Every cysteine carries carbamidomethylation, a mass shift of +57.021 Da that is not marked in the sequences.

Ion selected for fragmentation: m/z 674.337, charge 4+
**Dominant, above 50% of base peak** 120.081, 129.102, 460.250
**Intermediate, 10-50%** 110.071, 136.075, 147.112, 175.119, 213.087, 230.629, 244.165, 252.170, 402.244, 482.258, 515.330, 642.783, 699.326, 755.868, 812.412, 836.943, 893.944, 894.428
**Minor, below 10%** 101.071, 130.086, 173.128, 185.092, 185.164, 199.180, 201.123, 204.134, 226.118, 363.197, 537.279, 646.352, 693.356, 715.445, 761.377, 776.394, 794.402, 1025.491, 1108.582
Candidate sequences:
1) YVSHFETEGPHILLYFDSVPTSR, probability 90%
Monoisotopic mass: 2693.3126 Da; Matched intensity: 53%; Cleavages seen: 10 of 22; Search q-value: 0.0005; Observed mass: 2693.319 Da
Labelled peaks:
y1	175.12
y3	363.20
y4	460.25
y4^2+	230.63
y6	646.35
y7	761.38
b11^2+	642.78
b12^2+	699.33
b13^2+	755.87
b14^2+	812.41
b15^2+	893.94
imm H	110.07
imm F	120.08
imm Y	136.08

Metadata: The digestion used trypsin. MS used: Q Exactive HF-X.